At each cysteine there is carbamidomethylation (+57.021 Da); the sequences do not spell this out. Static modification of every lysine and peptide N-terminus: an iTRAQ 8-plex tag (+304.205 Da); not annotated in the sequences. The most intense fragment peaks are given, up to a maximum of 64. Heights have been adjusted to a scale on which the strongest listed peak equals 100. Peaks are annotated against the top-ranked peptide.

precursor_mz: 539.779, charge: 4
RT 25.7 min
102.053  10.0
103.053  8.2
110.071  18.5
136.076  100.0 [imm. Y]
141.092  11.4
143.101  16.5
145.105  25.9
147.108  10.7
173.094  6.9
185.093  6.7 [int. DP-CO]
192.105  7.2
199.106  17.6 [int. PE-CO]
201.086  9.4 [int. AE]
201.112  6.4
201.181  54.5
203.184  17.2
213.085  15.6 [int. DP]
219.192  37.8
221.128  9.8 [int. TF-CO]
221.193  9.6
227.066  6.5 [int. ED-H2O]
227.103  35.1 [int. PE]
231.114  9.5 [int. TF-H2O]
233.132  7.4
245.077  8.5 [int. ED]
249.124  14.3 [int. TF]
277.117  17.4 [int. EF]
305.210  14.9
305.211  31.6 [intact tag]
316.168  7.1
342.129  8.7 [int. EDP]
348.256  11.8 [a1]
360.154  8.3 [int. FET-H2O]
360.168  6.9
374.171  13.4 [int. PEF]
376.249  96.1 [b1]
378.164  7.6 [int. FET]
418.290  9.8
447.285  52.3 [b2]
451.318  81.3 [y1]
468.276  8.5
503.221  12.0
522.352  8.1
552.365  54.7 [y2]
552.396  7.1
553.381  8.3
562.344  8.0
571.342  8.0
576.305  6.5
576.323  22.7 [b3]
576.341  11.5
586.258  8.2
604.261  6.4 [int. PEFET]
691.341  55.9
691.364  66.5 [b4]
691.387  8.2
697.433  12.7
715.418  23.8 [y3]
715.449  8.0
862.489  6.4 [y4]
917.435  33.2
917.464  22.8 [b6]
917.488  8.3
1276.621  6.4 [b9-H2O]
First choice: AAEDPEFETFYTK
Est. probability: 99%
Theoretical neutral mass: 2155.0935 Da
Matched intensity: 61%
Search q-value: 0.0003
Measured neutral mass: 2155.087 Da

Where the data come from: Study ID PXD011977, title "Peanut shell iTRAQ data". The material is from Arachis hypogaea. Experimental condition: run type: fraction series; material: shell; extract: high-pH reversed-phase peptide fraction; itraq channels: mixed treatment conditions. Enzyme used for proteolysis: trypsin. Measured on TripleTOF 5600.